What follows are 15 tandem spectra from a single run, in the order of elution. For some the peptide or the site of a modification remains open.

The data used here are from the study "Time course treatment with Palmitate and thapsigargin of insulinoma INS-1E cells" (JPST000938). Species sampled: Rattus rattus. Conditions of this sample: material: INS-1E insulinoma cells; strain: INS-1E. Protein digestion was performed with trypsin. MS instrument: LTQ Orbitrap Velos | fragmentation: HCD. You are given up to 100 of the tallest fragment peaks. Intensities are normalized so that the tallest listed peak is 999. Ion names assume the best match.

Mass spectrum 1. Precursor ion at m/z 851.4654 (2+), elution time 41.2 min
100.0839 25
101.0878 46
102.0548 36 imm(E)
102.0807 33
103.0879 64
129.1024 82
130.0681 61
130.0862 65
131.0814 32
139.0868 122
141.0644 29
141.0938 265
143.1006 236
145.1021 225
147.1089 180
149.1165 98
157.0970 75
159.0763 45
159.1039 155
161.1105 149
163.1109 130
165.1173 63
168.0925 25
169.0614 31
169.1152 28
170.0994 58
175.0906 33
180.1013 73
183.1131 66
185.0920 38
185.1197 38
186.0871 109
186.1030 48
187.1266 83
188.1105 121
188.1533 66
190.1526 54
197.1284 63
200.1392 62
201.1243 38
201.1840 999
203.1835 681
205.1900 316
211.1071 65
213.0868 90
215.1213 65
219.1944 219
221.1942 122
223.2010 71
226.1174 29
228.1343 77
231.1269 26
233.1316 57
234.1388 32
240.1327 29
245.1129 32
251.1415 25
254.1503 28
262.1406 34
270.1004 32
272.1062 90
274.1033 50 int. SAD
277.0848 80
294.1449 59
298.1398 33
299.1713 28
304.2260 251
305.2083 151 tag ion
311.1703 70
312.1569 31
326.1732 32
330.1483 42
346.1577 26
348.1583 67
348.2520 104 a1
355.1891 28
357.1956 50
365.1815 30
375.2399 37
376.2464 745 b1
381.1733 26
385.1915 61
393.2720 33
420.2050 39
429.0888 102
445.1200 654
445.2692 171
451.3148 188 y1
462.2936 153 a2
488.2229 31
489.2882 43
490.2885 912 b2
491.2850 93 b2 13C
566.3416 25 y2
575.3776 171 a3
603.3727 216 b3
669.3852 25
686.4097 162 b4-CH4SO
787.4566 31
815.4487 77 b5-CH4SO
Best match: (itraq8)-ANLM(ox)EVSADK(itraq8), probability 95%
Matched intensity: 27%; Order not shown by the fragments: M4-A8

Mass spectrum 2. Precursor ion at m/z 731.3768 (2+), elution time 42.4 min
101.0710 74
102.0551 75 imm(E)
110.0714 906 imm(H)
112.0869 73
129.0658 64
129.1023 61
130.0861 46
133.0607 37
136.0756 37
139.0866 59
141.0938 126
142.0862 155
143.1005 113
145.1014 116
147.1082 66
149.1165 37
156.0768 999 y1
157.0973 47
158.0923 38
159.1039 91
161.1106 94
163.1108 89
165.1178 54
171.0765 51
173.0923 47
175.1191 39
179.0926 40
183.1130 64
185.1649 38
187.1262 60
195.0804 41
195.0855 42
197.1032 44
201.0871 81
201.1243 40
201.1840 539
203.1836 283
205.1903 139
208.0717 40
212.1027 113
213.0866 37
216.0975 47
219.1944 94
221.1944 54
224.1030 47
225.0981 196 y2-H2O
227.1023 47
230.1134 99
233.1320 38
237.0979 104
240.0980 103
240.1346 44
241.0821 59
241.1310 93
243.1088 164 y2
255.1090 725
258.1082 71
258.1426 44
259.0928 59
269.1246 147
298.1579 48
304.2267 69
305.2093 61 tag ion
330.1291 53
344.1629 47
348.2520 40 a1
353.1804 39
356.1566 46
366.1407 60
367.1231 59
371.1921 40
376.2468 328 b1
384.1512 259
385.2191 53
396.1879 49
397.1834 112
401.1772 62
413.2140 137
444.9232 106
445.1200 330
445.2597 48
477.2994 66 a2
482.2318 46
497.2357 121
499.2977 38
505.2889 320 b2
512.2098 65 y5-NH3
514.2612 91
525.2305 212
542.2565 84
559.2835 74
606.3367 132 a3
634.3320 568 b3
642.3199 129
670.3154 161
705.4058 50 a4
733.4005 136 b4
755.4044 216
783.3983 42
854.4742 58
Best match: (itraq8)-AEEVLSTNASH, probability 99%
Matched intensity: 34%; Order not shown by the fragments: L5-A9

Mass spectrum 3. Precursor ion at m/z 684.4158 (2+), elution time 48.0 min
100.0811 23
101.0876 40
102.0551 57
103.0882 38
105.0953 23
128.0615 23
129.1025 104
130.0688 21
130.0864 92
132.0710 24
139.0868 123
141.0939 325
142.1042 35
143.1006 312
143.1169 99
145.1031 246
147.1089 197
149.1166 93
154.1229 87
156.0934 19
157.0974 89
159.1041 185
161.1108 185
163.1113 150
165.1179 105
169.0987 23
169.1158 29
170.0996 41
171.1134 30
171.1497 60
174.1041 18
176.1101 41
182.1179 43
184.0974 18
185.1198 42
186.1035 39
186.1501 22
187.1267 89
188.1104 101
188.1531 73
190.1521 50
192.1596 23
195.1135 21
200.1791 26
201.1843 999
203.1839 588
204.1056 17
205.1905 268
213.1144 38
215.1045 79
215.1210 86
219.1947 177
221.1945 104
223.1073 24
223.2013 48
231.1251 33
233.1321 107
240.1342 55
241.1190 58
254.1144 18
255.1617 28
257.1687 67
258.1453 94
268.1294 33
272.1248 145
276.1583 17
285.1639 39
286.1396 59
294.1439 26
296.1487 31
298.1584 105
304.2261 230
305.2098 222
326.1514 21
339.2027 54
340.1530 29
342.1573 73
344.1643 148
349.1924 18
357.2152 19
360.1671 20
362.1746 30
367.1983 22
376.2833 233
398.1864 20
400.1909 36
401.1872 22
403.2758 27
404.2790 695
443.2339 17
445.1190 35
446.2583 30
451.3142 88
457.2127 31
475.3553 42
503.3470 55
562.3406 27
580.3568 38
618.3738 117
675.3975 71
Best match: no peptide assigned

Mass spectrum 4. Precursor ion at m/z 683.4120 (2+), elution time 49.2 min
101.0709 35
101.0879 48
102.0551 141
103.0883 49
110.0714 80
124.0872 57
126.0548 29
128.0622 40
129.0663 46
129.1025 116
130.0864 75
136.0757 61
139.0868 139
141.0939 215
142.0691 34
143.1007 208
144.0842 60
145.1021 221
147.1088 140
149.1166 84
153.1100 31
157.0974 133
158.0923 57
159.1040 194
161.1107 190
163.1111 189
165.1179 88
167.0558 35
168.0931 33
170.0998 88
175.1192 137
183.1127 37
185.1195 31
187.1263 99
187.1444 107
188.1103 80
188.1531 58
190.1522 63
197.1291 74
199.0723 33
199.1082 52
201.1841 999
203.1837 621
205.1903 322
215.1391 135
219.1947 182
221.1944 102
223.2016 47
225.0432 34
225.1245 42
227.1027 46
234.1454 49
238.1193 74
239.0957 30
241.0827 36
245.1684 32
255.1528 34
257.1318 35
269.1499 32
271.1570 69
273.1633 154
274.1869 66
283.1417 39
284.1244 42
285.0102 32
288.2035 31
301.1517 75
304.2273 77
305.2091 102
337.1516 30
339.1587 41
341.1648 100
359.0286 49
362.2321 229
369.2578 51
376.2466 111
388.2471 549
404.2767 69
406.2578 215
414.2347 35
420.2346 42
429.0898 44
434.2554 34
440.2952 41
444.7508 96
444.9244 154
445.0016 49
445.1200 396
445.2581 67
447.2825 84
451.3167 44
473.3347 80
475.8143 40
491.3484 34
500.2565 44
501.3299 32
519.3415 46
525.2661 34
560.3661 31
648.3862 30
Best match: no confident match

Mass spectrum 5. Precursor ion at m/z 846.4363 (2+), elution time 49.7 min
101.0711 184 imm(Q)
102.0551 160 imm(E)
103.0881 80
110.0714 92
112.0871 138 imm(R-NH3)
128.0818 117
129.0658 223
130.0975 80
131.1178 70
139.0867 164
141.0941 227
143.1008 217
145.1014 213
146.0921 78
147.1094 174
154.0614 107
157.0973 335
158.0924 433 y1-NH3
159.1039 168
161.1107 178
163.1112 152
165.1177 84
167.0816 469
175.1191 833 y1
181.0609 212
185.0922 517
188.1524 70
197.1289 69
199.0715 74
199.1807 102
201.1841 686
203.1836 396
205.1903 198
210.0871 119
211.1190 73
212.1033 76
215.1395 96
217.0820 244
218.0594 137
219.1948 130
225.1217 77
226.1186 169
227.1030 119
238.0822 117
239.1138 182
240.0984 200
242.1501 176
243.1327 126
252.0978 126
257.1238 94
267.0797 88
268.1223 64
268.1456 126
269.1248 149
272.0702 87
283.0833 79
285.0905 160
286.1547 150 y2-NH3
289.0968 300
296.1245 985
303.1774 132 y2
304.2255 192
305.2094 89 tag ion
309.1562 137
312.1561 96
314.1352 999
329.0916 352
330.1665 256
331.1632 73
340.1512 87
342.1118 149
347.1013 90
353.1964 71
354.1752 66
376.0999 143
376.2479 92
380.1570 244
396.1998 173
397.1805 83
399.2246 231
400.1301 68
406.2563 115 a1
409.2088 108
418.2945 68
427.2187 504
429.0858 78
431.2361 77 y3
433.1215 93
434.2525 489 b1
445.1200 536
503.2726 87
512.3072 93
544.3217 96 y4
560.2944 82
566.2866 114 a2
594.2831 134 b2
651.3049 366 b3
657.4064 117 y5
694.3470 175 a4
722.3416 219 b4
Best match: (itraq8)-EC(cam)GAPSELLQQR, probability 99%
Matched intensity: 21%; Order not shown by the fragments: P5-E7

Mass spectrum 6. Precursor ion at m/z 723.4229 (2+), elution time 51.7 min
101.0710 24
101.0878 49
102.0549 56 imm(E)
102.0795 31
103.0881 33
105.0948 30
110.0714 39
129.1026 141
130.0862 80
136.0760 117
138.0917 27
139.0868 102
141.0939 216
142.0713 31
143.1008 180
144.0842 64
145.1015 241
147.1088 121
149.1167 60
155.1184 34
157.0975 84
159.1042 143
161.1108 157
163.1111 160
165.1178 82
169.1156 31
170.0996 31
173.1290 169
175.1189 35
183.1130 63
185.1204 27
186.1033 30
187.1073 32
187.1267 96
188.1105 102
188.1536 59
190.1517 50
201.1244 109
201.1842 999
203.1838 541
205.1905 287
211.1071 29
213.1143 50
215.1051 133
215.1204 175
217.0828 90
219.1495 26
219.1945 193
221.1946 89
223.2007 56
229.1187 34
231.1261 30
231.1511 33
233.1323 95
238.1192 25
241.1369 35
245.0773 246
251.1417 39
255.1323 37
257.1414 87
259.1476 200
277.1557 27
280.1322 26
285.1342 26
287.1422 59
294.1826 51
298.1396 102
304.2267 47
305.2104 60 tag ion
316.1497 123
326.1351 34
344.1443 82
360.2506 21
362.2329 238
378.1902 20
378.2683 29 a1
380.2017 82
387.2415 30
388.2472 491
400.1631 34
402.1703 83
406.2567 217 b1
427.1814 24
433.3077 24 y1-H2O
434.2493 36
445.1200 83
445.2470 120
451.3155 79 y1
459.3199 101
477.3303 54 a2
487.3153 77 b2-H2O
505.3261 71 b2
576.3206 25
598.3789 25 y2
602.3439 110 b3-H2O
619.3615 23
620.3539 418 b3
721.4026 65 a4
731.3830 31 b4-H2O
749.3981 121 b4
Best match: (itraq8)-TVDEVFK(itraq8), probability 90%
Matched intensity: 14%; Order not shown by the fragments: none

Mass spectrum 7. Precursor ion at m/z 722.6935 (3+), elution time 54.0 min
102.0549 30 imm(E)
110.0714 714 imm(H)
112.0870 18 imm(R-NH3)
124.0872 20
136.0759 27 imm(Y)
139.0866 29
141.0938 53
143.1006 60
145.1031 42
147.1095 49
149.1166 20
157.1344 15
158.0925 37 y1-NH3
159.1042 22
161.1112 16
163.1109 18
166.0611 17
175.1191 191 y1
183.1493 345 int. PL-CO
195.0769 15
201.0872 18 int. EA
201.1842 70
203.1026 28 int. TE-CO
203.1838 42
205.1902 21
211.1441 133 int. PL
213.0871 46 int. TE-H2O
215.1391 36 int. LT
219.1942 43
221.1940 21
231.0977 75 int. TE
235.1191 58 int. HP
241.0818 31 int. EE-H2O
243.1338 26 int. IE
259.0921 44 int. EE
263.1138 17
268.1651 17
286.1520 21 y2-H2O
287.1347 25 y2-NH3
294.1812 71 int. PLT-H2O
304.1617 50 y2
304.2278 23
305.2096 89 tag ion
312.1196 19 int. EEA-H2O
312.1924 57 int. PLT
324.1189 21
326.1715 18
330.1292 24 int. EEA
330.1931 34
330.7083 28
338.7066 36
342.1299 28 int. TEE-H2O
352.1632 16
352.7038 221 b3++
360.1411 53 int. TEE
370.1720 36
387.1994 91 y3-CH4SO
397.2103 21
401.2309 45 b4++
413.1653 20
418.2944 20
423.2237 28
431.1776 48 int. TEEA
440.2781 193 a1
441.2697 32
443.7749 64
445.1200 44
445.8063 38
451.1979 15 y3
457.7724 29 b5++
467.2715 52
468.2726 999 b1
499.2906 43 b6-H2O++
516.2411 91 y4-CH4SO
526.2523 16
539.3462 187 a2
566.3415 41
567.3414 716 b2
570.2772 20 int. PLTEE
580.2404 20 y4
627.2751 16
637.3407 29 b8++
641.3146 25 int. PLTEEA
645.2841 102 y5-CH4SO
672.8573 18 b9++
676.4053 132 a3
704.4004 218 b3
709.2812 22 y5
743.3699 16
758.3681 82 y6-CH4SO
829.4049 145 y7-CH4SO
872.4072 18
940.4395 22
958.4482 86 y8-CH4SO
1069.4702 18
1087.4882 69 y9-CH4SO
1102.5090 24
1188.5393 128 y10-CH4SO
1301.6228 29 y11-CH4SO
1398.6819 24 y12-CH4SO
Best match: (itraq8)-YVHPLTEEAIEEM(ox)ER, probability 99%
Matched intensity: 82%; Order not shown by the fragments: T6-E8

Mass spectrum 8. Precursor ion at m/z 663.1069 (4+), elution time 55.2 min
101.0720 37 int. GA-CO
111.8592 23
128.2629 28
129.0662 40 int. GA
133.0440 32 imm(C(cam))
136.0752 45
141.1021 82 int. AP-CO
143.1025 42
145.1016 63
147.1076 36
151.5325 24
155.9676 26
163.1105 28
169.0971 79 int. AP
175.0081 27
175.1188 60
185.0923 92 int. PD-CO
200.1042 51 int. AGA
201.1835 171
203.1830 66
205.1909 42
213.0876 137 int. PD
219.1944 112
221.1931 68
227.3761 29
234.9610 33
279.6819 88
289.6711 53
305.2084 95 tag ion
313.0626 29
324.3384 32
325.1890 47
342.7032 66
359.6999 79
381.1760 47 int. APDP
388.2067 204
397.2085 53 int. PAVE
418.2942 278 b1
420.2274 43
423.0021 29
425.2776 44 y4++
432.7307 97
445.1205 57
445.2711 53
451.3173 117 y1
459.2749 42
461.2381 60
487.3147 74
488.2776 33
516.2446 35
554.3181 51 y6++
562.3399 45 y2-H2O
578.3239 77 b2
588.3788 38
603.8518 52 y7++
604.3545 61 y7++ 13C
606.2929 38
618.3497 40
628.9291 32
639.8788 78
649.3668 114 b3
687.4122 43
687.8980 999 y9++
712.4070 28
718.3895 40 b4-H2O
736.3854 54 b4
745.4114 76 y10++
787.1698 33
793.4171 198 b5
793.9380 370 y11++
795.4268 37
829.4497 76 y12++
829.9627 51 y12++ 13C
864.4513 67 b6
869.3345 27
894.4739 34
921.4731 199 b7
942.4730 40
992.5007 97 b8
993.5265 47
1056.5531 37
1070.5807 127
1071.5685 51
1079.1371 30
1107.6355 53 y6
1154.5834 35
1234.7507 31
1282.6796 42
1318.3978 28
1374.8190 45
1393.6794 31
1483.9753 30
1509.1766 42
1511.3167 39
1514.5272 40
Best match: (itraq8)-LC(cam)ASGAGAAPDPAVEEIREK(itraq8), probability 99%
Matched intensity: 55%; Order not shown by the fragments: P12-A13, I17-E19

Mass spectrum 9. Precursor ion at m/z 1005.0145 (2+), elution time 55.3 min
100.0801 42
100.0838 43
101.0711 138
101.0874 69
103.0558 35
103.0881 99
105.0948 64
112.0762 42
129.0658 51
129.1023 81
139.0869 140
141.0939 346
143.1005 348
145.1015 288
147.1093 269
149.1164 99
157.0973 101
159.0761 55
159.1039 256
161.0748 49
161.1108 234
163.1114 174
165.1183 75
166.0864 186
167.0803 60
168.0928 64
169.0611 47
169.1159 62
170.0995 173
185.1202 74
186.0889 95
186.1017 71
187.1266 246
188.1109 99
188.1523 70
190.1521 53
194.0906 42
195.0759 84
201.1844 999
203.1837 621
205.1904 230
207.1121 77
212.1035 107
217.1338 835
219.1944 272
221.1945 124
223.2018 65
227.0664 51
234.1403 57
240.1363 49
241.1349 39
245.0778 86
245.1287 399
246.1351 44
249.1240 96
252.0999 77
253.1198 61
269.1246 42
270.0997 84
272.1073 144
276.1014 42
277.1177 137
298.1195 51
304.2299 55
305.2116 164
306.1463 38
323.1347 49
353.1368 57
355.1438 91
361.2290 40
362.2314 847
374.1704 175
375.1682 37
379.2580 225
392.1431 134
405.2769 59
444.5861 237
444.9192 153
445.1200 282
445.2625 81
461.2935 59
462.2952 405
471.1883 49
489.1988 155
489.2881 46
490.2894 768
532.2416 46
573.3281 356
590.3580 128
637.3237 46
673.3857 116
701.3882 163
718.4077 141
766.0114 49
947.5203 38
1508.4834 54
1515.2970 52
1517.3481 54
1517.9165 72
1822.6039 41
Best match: not identified

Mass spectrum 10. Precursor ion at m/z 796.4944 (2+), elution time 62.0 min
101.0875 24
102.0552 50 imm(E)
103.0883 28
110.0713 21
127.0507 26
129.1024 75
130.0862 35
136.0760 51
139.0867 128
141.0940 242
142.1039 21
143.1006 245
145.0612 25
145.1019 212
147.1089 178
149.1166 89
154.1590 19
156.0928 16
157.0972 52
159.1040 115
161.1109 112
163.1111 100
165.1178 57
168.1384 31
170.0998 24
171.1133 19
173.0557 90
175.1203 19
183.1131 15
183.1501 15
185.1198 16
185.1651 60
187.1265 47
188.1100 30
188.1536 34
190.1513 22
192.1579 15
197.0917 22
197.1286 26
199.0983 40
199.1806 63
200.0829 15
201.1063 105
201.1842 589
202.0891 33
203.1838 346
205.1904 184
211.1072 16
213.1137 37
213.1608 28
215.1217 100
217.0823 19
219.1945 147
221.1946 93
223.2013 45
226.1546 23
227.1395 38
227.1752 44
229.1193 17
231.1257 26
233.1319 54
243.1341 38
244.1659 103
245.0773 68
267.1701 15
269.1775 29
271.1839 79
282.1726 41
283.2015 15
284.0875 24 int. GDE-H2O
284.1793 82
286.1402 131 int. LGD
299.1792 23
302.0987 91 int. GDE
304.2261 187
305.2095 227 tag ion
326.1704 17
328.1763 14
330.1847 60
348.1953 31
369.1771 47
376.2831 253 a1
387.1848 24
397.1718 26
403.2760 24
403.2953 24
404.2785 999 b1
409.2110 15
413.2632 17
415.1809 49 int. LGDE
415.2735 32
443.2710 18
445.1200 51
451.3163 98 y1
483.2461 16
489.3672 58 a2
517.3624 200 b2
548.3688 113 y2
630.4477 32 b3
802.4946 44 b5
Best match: (itraq8)-VILGDELPK(itraq8), probability 99%
Matched intensity: 30%; Order not shown by the fragments: G4-D5, E6-L7

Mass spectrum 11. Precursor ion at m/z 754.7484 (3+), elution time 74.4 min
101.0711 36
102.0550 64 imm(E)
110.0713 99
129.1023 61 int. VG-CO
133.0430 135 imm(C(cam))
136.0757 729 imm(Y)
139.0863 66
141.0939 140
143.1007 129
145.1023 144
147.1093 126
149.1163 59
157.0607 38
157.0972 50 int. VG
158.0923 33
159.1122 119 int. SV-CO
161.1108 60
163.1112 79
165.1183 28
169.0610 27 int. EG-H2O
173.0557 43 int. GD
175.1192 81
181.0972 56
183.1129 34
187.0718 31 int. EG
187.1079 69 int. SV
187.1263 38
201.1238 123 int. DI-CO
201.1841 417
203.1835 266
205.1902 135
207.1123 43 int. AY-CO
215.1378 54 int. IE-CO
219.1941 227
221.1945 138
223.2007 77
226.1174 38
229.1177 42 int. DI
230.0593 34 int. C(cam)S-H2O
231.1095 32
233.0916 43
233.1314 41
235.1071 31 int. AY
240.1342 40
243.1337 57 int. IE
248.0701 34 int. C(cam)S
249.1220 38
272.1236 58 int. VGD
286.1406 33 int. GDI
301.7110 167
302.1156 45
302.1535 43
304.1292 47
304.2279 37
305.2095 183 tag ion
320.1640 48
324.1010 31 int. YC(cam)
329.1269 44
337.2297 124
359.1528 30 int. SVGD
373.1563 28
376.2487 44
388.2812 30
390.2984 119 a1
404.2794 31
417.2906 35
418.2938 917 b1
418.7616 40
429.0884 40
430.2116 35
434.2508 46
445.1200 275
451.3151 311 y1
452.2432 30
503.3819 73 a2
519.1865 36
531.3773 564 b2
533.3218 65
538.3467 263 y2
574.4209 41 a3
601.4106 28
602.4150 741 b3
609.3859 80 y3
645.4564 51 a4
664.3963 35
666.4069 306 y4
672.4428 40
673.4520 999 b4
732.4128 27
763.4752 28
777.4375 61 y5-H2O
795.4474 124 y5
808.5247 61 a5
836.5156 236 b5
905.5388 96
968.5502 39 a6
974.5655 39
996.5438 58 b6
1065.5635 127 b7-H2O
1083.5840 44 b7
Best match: (itraq8)-LIAAYC(cam)SVGDIEGASK(itraq8), probability 99%
Matched intensity: 63%; Order not shown by the fragments: V8-I11

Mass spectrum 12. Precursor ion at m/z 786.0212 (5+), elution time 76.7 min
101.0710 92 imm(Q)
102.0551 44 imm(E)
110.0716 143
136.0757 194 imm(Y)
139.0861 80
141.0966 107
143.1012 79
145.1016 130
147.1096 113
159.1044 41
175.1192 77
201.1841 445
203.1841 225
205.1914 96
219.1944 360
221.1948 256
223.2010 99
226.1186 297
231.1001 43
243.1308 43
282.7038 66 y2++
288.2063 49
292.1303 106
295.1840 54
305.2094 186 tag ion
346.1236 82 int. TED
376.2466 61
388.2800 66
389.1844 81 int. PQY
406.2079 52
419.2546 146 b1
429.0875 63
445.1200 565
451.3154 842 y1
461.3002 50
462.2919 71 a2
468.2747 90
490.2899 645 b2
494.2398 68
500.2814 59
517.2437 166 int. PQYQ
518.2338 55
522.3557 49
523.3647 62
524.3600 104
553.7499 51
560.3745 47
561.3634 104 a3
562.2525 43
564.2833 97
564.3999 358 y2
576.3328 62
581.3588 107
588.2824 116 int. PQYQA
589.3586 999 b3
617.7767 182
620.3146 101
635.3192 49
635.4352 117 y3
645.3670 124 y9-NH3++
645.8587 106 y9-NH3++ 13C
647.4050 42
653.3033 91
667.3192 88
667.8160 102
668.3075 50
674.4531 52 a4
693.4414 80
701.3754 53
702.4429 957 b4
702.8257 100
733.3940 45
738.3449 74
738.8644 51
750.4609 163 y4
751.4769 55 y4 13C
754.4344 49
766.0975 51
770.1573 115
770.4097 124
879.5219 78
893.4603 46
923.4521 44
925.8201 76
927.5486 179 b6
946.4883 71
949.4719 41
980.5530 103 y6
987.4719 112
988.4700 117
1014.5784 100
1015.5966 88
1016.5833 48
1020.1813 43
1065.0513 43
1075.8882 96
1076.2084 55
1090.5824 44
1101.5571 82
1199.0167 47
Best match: (itraq8)-NAVIPQYQALFSM(ox)DK(itraq8)C(cam)ELNVTEDALK(itraq8), probability 99%
Matched intensity: 45%; Order not shown by the fragments: P5-Q6, Y7-V20, T21-E22

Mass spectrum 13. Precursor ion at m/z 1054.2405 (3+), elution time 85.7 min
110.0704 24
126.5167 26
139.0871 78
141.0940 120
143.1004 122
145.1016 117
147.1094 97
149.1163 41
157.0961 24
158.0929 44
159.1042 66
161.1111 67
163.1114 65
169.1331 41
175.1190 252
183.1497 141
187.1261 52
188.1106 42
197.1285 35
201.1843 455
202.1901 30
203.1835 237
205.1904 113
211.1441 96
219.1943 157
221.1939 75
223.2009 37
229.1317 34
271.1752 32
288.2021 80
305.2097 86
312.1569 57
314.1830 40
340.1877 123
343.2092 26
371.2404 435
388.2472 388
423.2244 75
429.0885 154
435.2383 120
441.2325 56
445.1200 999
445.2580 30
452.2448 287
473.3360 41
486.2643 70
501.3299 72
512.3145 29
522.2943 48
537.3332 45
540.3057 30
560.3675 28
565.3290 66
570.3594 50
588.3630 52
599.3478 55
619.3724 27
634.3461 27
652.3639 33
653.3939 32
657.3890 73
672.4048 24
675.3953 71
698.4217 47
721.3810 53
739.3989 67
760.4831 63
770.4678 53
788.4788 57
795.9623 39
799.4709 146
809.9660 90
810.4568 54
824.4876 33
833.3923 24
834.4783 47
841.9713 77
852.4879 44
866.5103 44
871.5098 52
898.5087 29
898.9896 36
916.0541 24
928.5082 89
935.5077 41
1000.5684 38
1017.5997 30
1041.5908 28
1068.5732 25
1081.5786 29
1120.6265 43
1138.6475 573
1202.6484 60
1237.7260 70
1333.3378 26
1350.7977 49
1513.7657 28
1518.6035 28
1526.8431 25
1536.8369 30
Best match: unknown

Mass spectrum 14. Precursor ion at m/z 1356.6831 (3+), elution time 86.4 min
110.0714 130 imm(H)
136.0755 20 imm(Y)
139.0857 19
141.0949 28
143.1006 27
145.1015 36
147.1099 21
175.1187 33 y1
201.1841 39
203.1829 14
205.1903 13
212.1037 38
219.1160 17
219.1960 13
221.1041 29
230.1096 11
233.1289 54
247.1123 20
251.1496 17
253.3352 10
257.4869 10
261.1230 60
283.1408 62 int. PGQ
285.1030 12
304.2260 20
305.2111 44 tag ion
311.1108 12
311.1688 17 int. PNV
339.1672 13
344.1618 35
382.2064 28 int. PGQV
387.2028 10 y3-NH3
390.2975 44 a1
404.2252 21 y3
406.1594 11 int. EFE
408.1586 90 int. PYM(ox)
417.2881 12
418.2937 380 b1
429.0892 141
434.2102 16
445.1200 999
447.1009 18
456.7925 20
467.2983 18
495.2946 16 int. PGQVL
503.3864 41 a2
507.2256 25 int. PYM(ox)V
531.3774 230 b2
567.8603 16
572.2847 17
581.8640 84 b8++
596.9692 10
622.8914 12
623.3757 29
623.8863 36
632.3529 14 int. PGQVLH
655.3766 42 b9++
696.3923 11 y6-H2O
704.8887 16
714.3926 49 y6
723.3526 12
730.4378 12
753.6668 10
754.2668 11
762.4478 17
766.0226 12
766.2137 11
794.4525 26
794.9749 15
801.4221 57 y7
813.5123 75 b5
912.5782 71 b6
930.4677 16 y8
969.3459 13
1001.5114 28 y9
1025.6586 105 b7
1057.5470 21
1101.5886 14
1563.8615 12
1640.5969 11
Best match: (itraq8)-LLPGQVLHM(ox)VNELYPYM(ox)VEFEEVAESPNVTQR, probability 90%
Matched intensity: 45%; Order not shown by the fragments: P3-Q5, V10-V23, P27-V29, T30-Q31

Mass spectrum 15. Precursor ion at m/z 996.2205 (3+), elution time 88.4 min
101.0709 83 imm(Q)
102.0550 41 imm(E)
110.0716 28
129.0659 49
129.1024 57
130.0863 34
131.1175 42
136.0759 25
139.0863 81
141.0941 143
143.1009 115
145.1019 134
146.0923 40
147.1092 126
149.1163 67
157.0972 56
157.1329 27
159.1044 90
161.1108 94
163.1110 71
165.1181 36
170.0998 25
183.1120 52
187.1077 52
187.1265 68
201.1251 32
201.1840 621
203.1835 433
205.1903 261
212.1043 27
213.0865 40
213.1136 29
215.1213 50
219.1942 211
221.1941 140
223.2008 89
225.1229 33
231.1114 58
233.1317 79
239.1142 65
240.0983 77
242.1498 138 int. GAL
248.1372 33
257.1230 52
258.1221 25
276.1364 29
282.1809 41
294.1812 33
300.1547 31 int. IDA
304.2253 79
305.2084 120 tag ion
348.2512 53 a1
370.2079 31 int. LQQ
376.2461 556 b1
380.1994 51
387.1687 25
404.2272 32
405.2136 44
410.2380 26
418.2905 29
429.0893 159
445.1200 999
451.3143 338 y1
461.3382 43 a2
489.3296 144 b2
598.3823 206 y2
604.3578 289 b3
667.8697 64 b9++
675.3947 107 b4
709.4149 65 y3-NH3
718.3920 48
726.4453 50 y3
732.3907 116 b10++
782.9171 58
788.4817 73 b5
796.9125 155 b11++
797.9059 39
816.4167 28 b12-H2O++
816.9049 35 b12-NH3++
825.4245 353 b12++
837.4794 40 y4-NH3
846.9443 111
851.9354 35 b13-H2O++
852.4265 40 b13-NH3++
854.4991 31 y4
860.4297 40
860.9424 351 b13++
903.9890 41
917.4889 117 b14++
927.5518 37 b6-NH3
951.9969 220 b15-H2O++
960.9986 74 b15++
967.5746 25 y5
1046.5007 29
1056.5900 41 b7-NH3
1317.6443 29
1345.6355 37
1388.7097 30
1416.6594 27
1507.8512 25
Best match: (itraq8)-AIDALREFNEEGALSVLQQFK(itraq8), probability 99%
Matched intensity: 41%; Order not shown by the fragments: R6-N9